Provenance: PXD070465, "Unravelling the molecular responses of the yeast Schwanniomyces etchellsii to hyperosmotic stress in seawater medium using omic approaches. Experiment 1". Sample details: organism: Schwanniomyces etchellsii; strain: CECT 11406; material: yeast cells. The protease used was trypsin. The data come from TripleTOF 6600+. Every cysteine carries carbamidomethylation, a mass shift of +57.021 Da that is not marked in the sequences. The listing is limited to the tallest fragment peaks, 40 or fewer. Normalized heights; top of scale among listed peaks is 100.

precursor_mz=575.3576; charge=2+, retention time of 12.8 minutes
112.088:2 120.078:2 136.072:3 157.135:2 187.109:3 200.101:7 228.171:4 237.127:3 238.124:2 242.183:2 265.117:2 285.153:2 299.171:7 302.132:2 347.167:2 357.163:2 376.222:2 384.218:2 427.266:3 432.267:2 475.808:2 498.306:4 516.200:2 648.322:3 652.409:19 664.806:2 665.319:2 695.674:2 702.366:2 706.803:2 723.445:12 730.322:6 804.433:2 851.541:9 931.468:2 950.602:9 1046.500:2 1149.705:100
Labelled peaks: 652.41 y6; 723.45 y7 +A; 851.54 y8 +K; 950.60 y9 +V; 475.81 y9^2; 200.10 b2 +AQ; 299.17 b3 +V; 427.27 b4 +K; 1149.71 precursor; 112.09 imm(R-NH3)
Ranking:
  AQVKAPGILPR [0.90]
PTMs: none | Molecular formula: C52H92N16O13 | Error: -2.0 ppm | Bonds covered: 4 of 10 | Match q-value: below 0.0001 | Stretches of unproven order: A1-Q2, P6-R11